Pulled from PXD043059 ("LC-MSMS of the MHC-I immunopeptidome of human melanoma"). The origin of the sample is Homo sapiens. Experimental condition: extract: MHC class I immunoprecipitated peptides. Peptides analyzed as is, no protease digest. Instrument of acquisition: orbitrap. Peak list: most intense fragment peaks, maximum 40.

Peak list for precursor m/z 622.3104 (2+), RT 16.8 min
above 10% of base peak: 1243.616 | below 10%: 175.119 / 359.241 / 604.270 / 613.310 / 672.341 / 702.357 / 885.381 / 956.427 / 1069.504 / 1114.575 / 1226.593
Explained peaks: y1 175.119, y3 359.241, y6 702.357, y10 1114.575, b8 885.381, b9 956.427, b10 1069.504, prec-H2O++ 613.310, prec 1243.616
Best hit: EAANRNNDALR
Estimated probability: 99%
Lower-ranked matches: none in contention
Elemental formula: C48H82N20O19
Calculated monoisotopic mass: 1242.6065 Da
Cleavages seen: 5 of 10
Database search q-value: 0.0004
From protein: Vimentin (VIM, P08670)
Position in protein: 300-310
Taxon: Homo sapiens
Residues whose order the peaks leave open: A2-R5, N6-D8